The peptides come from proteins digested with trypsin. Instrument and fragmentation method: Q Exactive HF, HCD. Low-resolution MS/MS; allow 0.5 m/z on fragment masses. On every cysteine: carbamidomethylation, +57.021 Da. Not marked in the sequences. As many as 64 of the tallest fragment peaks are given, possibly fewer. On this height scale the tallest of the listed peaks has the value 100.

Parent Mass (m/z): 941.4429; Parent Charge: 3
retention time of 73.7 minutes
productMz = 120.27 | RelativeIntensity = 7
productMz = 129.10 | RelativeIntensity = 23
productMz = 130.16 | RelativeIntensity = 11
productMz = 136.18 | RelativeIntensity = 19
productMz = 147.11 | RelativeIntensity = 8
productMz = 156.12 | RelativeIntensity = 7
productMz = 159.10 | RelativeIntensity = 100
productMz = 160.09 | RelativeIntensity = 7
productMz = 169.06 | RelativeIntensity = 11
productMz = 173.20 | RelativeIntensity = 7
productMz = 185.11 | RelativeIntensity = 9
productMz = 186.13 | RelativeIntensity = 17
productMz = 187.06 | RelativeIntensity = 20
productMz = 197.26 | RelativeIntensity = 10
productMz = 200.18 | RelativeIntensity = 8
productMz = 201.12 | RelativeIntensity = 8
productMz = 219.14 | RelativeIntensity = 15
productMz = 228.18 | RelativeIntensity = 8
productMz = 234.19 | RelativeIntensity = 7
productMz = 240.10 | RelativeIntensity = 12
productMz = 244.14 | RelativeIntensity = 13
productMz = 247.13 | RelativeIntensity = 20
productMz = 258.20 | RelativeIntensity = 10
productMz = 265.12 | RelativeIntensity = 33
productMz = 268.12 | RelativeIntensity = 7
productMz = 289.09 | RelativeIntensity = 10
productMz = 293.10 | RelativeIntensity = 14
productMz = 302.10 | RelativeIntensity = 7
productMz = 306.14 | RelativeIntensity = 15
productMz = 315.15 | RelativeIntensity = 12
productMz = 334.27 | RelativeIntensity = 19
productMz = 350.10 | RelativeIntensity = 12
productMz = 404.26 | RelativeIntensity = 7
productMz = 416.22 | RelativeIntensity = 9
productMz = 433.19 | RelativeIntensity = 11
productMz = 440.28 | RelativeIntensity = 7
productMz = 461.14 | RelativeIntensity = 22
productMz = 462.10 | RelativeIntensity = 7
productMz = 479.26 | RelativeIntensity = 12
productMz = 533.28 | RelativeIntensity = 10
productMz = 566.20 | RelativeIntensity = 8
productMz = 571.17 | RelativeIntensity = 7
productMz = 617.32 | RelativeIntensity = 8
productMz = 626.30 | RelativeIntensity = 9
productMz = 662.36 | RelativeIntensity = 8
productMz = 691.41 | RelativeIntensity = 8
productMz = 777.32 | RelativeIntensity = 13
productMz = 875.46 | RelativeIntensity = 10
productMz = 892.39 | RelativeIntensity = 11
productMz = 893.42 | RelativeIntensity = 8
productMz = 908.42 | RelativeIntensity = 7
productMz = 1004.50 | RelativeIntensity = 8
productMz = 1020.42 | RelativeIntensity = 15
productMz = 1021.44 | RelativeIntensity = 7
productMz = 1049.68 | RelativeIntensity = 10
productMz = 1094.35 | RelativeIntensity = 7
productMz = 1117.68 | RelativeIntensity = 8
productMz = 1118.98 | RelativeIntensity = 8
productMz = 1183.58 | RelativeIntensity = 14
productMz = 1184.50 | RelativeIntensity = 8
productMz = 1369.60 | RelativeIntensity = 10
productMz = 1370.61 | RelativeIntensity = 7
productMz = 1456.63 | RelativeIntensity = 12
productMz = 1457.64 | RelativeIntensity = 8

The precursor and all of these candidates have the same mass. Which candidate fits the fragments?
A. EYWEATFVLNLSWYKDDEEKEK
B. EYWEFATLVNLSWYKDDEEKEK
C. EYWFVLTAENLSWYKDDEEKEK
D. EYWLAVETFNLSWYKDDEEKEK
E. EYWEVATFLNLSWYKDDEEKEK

C: EYWFVLTAENLSWYKDDEEKEK.

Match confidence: 0.99
Marked peaks:
147.11,y(1)
404.26,y(3)
533.28,y(4)
662.36,y(5)
777.32,y(6)
892.39,y(7)
1020.42,y(8)
1183.58,y(9)
1369.60,y(10)
1456.63,y(11)
1049.68,y(17)²⁺
293.10,b(2)
479.26,b(3)
240.10,b(3)²⁺
626.30,b(4)
129.10,y(1)-H2O
461.14,b(3)-H2O
265.12,a(2)
258.20,y(2)-H2O or y(4)-H2O²⁺
120.27,Imm-F
136.18,Imm-Y
159.10,Imm-W
462.10,b(3)-H2O iso1
1021.44,y(8) iso1
1184.50,y(9) iso1
1370.61,y(10) iso1
1457.64,y(11) iso1